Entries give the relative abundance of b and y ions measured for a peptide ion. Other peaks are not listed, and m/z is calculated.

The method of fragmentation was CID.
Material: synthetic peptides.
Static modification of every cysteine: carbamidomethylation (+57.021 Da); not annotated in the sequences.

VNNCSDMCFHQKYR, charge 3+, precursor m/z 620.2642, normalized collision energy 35
Peak: 175.12 / 1 "y1"; Peak: 214.12 / 6 "b2"; Peak: 233.64 / 1 "y3++"; Peak: 297.67 / 1 "y4++"; Peak: 328.16 / 2 "b3"
Peak: 338.18 / 1 "y2"; Peak: 366.20 / 1 "y5++"; Peak: 439.74 / 2 "y6++"; Peak: 466.28 / 1 "y3"; Peak: 488.19 / 3 "b4"
Peak: 519.75 / 2 "y7++"; Peak: 575.22 / 3 "b5"; Peak: 585.27 / 15 "y8++"; Peak: 633.23 / 1 "b10++"; Peak: 642.78 / 8 "y9++"
Peak: 686.30 / 32 "y10++"; Peak: 690.25 / 1 "b6"; Peak: 697.26 / 1 "b11++"; Peak: 731.39 / 1 "y5"; Peak: 761.31 / 1 "b12++"
Peak: 766.32 / 34 "y11++"; Peak: 821.29 / 1 "b7"; Peak: 823.34 / 100 "y12++"; Peak: 842.84 / 1 "b13++"; Peak: 878.46 / 1 "y6"
Peak: 880.36 / 23 "y13++"; Peak: 981.32 / 1 "b8"; Peak: 1038.49 / 1 "y7"; Peak: 1128.39 / 1 "b9"; Peak: 1169.53 / 1 "y8"
Peak: 1265.45 / 1 "b10"; Peak: 1371.59 / 1 "y10"

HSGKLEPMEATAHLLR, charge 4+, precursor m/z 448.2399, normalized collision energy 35
Peak: 175.10 / 6 "b5+++"; Peak: 175.12 / 6 "y1"; Peak: 180.12 / 1 "y4+++"; Peak: 201.15 / 6 "y3++"; Peak: 218.12 / 1 "b6+++"
Peak: 225.10 / 5 "b2"; Peak: 237.48 / 1 "y6+++"; Peak: 261.16 / 8 "y7+++"; Peak: 262.15 / 4 "b5++"; Peak: 269.68 / 20 "y4++"
Peak: 282.12 / 4 "b3"; Peak: 288.20 / 13 "y2"; Peak: 294.15 / 2 "b8+++"; Peak: 305.20 / 6 "y5++"; Peak: 326.67 / 16 "b6++"
Peak: 337.16 / 1 "b9+++"; Peak: 347.86 / 3 "y9+++"; Peak: 355.72 / 7 "y6++"; Peak: 375.20 / 7 "b7++"; Peak: 380.21 / 81 "y10+++"
Peak: 391.24 / 29 "y7++"; Peak: 394.53 / 4 "b11+++"; Peak: 401.29 / 34 "y3"; Peak: 410.21 / 10 "b4"; Peak: 423.22 / 4 "y11+++"
Peak: 455.76 / 9 "y8++"; Peak: 460.91 / 1 "y12+++"; Peak: 463.89 / 11 "b13+++"; Peak: 501.59 / 6 "b14+++"; Peak: 503.61 / 8 "y13+++"
Peak: 505.24 / 16 "b9++"; Peak: 521.28 / 37 "y9++"; Peak: 522.62 / 15 "y14+++"; Peak: 523.30 / 7 "b5"; Peak: 538.35 / 18 "y4"
Peak: 539.28 / 17 "b15+++"; Peak: 540.76 / 12 "b10++"; Peak: 551.63 / 42 "y15+++"; Peak: 569.81 / 100 "y10++"; Peak: 591.28 / 7 "b11++"
Peak: 609.38 / 9 "y5"; Peak: 626.80 / 9 "b12++"; Peak: 634.33 / 15 "y11++"; Peak: 652.34 / 19 "b6"; Peak: 690.87 / 4 "y12++"
Peak: 695.33 / 3 "b13++"; Peak: 710.43 / 5 "y6"; Peak: 749.39 / 2 "b7"; Peak: 751.87 / 1 "b14++"; Peak: 754.92 / 1 "y13++"
Peak: 781.47 / 8 "y7"; Peak: 783.43 / 1 "y14++"; Peak: 880.43 / 1 "b8"; Peak: 910.51 / 7 "y8"; Peak: 1041.55 / 1 "y9"
Peak: 1080.51 / 1 "b10"

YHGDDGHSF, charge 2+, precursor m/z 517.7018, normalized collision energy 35
Peak: 166.09 / 7 "y1"; Peak: 224.10 / 1 "y4++"; Peak: 237.09 / 1 "b4++"; Peak: 253.12 / 20 "y2"; Peak: 294.61 / 1 "b5++"
Peak: 301.13 / 100 "b2"; Peak: 323.12 / 1 "b6++"; Peak: 358.15 / 4 "b3"; Peak: 367.64 / 1 "y7++"; Peak: 390.18 / 2 "y3"
Peak: 391.65 / 23 "b7++"; Peak: 435.16 / 66 "b8++"; Peak: 436.17 / 55 "y8++"; Peak: 447.20 / 16 "y4"; Peak: 473.18 / 9 "b4"
Peak: 562.23 / 10 "y5"; Peak: 588.20 / 18 "b5"; Peak: 645.23 / 4 "b6"; Peak: 677.25 / 4 "y6"; Peak: 734.27 / 99 "y7"
Peak: 782.29 / 22 "b7"; Peak: 869.32 / 1 "b8"; Peak: 871.33 / 1 "y8"

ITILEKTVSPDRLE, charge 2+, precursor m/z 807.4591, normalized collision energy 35
Peak: 261.14 / 1 "y2"; Peak: 328.22 / 6 "b3"; Peak: 400.25 / 2 "b7++"; Peak: 408.22 / 1 "y7++"; Peak: 417.25 / 26 "y3"
Peak: 441.31 / 5 "b4"; Peak: 493.30 / 1 "b9++"; Peak: 522.79 / 5 "y9++"; Peak: 532.27 / 5 "y4"; Peak: 570.35 / 12 "b5"
Peak: 587.31 / 5 "y10++"; Peak: 599.34 / 2 "b11++"; Peak: 629.33 / 50 "y5"; Peak: 643.85 / 10 "y11++"; Peak: 677.39 / 13 "b12++"
Peak: 698.44 / 10 "b6"; Peak: 700.39 / 18 "y12++"; Peak: 716.36 / 90 "y6"; Peak: 733.93 / 21 "b13++"; Peak: 750.92 / 16 "y13++"
Peak: 799.49 / 29 "b7"; Peak: 815.43 / 31 "y7"; Peak: 898.56 / 26 "b8"; Peak: 916.47 / 100 "y8"; Peak: 985.59 / 18 "b9"
Peak: 1044.57 / 50 "y9"; Peak: 1082.65 / 1 "b10"; Peak: 1173.61 / 31 "y10"; Peak: 1197.67 / 16 "b11"; Peak: 1286.70 / 11 "y11"
Peak: 1353.77 / 1 "b12"; Peak: 1399.78 / 5 "y12"; Peak: 1466.86 / 1 "b13"; Peak: 1500.83 / 1 "y13"

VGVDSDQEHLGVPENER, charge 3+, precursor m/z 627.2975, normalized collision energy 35
Peak: 209.61 / 1 "y3++"; Peak: 256.17 / 3 "b3"; Peak: 274.13 / 1 "y4++"; Peak: 304.16 / 1 "y2"; Peak: 322.65 / 16 "y5++"
Peak: 371.19 / 6 "b4"; Peak: 372.19 / 1 "y6++"; Peak: 418.20 / 2 "y3"; Peak: 457.24 / 1 "y8++"; Peak: 458.22 / 1 "b5"
Peak: 484.21 / 4 "b9++"; Peak: 525.77 / 4 "y9++"; Peak: 540.75 / 8 "b10++"; Peak: 547.25 / 3 "y4"; Peak: 569.26 / 17 "b11++"
Peak: 573.25 / 2 "b6"; Peak: 590.29 / 2 "y10++"; Peak: 618.80 / 23 "b12++"; Peak: 644.30 / 58 "y5"; Peak: 654.32 / 6 "y11++"
Peak: 667.32 / 1 "b13++"; Peak: 701.31 / 1 "b7"; Peak: 711.83 / 14 "y12++"; Peak: 731.84 / 1 "b14++"; Peak: 743.37 / 3 "y6"
Peak: 755.35 / 51 "y13++"; Peak: 800.39 / 14 "y7"; Peak: 830.35 / 1 "b8"; Peak: 862.40 / 57 "y15++"; Peak: 890.91 / 100 "y16++"
Peak: 913.47 / 3 "y8"; Peak: 967.41 / 2 "b9"; Peak: 1050.53 / 1 "y9"; Peak: 1080.50 / 2 "b10"; Peak: 1137.52 / 5 "b11"
Peak: 1179.58 / 1 "y10"; Peak: 1236.59 / 5 "b12"; Peak: 1307.63 / 1 "y11"

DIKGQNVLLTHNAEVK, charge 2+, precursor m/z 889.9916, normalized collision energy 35
Peak: 357.21 / 6 "b3"; Peak: 375.22 / 4 "y3"; Peak: 414.23 / 4 "b4"; Peak: 446.26 / 6 "y4"; Peak: 456.25 / 2 "y8++"
Peak: 491.29 / 1 "b9++"; Peak: 542.29 / 10 "b5"; Peak: 560.30 / 15 "y5"; Peak: 562.33 / 1 "y10++"; Peak: 610.34 / 3 "b11++"
Peak: 619.35 / 2 "y11++"; Peak: 656.34 / 7 "b6"; Peak: 667.36 / 4 "b12++"; Peak: 683.38 / 1 "y12++"; Peak: 697.36 / 39 "y6"
Peak: 702.88 / 31 "b13++"; Peak: 711.89 / 24 "y13++"; Peak: 755.40 / 21 "b7"; Peak: 767.40 / 49 "b14++"; Peak: 775.94 / 91 "y14++"
Peak: 798.41 / 78 "y7"; Peak: 816.94 / 72 "b15++"; Peak: 832.48 / 100 "y15++"; Peak: 868.49 / 20 "b8"; Peak: 911.49 / 45 "y8"
Peak: 981.57 / 27 "b9"; Peak: 1024.58 / 86 "y9"; Peak: 1082.62 / 17 "b10"; Peak: 1123.65 / 23 "y10"; Peak: 1219.68 / 23 "b11"
Peak: 1237.69 / 31 "y11"; Peak: 1333.72 / 9 "b12"; Peak: 1365.75 / 8 "y12"; Peak: 1404.76 / 13 "b13"; Peak: 1422.77 / 40 "y13"
Peak: 1533.80 / 16 "b14"; Peak: 1550.86 / 3 "y14"; Peak: 1632.87 / 3 "b15"

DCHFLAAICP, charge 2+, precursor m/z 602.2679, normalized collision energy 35
Peak: 276.06 / 51 "b2"; Peak: 276.10 / 51 "y2"; Peak: 337.14 / 1 "b5++"; Peak: 389.19 / 5 "y3"; Peak: 408.18 / 1 "b7++"
Peak: 413.12 / 2 "b3"; Peak: 460.22 / 8 "y4"; Peak: 464.72 / 6 "b8++"; Peak: 464.74 / 6 "y8++"; Peak: 531.26 / 15 "y5"
Peak: 544.74 / 64 "b9++"; Peak: 544.75 / 64 "y9++"; Peak: 560.19 / 3 "b4"; Peak: 644.34 / 3 "y6"; Peak: 673.28 / 11 "b5"
Peak: 744.31 / 14 "b6"; Peak: 791.41 / 2 "y7"; Peak: 815.35 / 14 "b7"; Peak: 928.43 / 100 "b8"; Peak: 928.47 / 100 "y8"
Peak: 1088.47 / 60 "b9"; Peak: 1088.50 / 60 "y9"

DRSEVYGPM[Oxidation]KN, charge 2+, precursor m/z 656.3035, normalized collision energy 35
Peak: 261.16 / 8 "y2"; Peak: 272.14 / 4 "b2"; Peak: 294.14 / 1 "b5++"; Peak: 359.17 / 2 "b3"; Peak: 363.17 / 1 "y6++"
Peak: 404.19 / 2 "b7++"; Peak: 408.19 / 2 "y3"; Peak: 452.71 / 5 "b8++"; Peak: 477.22 / 1 "y8++"; Peak: 488.21 / 29 "b4"
Peak: 505.24 / 10 "y4"; Peak: 526.23 / 4 "b9++"; Peak: 562.27 / 30 "y5"; Peak: 587.28 / 61 "b5"; Peak: 590.28 / 25 "b10++"
Peak: 598.79 / 43 "y10++"; Peak: 725.33 / 27 "y6"; Peak: 750.34 / 100 "b6"; Peak: 807.36 / 69 "b7"; Peak: 824.40 / 11 "y7"
Peak: 904.42 / 5 "b8"; Peak: 953.44 / 1 "y8"; Peak: 1040.47 / 5 "y9"; Peak: 1051.45 / 58 "b9"; Peak: 1179.55 / 6 "b10"

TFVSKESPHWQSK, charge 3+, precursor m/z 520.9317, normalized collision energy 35
Peak: 147.11 / 1 "y1"; Peak: 234.14 / 1 "y2"; Peak: 249.12 / 10 "b2"; Peak: 274.64 / 1 "y4++"; Peak: 282.16 / 1 "b5++"
Peak: 343.17 / 3 "y5++"; Peak: 348.19 / 1 "b3"; Peak: 362.20 / 1 "y3"; Peak: 390.20 / 1 "b7++"; Peak: 391.70 / 2 "y6++"
Peak: 435.22 / 4 "y7++"; Peak: 435.22 / 4 "b4"; Peak: 438.73 / 10 "b8++"; Peak: 499.74 / 1 "y8++"; Peak: 507.26 / 2 "b9++"
Peak: 548.28 / 4 "y4"; Peak: 563.79 / 3 "y9++"; Peak: 600.30 / 1 "b10++"; Peak: 607.30 / 18 "y10++"; Peak: 656.84 / 100 "y11++"
Peak: 664.33 / 1 "b11++"; Peak: 685.34 / 2 "y5"; Peak: 692.36 / 1 "b6"; Peak: 707.84 / 2 "b12++"; Peak: 730.37 / 2 "y12++"
Peak: 779.39 / 1 "b7"; Peak: 782.39 / 2 "y6"; Peak: 869.43 / 2 "y7"; Peak: 876.45 / 1 "b8"; Peak: 998.47 / 2 "y8"
Peak: 1013.51 / 1 "b9"; Peak: 1126.56 / 1 "y9"; Peak: 1199.58 / 1 "b10"; Peak: 1213.60 / 1 "y10"

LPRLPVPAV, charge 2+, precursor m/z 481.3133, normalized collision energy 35
Peak: 189.12 / 2 "y2"; Peak: 211.14 / 1 "b2"; Peak: 286.18 / 69 "y3"; Peak: 289.19 / 1 "b5++"; Peak: 338.73 / 1 "b6++"
Peak: 367.25 / 1 "b3"; Peak: 376.24 / 1 "y7++"; Peak: 385.24 / 1 "y4"; Peak: 387.26 / 17 "b7++"; Peak: 422.77 / 50 "b8++"
Peak: 424.77 / 5 "y8++"; Peak: 482.30 / 1 "y5"; Peak: 577.38 / 1 "b5"; Peak: 595.38 / 1 "y6"; Peak: 676.45 / 100 "b6"
Peak: 751.48 / 1 "y7"; Peak: 773.50 / 1 "b7"; Peak: 844.54 / 3 "b8"; Peak: 848.54 / 1 "y8"

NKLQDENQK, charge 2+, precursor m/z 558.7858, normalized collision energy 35
Peak: 243.15 / 23 "b2"; Peak: 275.17 / 3 "y2"; Peak: 300.16 / 2 "b5++"; Peak: 317.15 / 2 "y5++"; Peak: 356.23 / 28 "b3"
Peak: 381.17 / 2 "y6++"; Peak: 389.21 / 11 "y3"; Peak: 484.29 / 16 "b4"; Peak: 485.73 / 20 "b8++"; Peak: 501.76 / 31 "y8++"
Peak: 518.26 / 53 "y4"; Peak: 599.31 / 43 "b5"; Peak: 633.28 / 26 "y5"; Peak: 728.36 / 10 "b6"; Peak: 761.34 / 60 "y6"
Peak: 842.40 / 4 "b7"; Peak: 874.43 / 100 "y7"; Peak: 970.46 / 10 "b8"; Peak: 1002.52 / 2 "y8"